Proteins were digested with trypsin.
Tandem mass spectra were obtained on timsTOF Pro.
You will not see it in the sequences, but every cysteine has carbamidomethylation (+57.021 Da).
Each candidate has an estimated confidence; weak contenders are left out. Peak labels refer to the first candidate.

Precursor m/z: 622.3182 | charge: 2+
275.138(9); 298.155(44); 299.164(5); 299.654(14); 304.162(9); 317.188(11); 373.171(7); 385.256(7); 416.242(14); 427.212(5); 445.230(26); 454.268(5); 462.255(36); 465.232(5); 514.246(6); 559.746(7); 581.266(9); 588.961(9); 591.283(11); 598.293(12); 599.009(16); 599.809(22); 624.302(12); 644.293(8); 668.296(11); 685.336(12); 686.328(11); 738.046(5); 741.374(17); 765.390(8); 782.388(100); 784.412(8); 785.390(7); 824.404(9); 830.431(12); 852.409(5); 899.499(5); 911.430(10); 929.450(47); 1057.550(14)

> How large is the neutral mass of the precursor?
Neutral mass = 2 × (m/z − 1.00728) = 1242.622 Da.

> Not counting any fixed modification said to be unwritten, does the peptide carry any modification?
No modification to report.

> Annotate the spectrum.
598.293 y4, 299.654 y4(2+), 685.336 y5, 782.388 y6, 929.450 y7, 465.232 y7(2+), 1057.550 y8, 462.255 b3, 298.155 b2-NH3, 445.230 b3-NH3

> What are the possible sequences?
WKFPSPYYR
ID confidence: 99%